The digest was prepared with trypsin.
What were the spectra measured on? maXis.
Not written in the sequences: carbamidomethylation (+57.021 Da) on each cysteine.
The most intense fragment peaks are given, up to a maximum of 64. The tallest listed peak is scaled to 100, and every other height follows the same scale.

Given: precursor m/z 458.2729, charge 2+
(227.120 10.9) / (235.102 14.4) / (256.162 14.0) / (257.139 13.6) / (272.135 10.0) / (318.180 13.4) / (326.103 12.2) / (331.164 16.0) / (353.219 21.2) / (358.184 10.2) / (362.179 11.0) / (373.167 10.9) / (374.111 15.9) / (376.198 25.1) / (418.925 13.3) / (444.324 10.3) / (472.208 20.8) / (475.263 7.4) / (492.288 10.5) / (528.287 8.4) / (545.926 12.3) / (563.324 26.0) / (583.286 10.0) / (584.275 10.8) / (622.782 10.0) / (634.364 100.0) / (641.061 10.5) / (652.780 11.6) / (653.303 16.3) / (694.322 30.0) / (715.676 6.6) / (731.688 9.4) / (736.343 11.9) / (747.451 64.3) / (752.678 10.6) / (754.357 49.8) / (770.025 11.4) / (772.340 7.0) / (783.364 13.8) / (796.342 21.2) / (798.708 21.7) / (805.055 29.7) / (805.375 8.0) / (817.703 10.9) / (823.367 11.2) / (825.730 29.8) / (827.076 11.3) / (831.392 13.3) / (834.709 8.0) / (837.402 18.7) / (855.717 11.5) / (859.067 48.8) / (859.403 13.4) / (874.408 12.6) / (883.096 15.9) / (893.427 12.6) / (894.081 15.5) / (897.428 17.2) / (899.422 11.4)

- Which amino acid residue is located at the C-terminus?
  That is arginine (R).

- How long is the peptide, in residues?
  It contains 9 residues.

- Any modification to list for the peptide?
  None.

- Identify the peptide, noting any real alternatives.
  APIAALGFR - 0.99

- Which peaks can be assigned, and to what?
  256.162 internal IAA; 318.180 internal LGF; 353.219 b4; 362.179 y3-NH3; 475.263 y4-NH3; 492.288 y4; 563.324 y5; 634.364 y6; 747.451 y7

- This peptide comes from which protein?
  26S proteasome non-ATPase regulatory subunit 3 homolog A (RPN3A, Q9LNU4), residues 270 to 278; it is shared, with other genes numbering 3.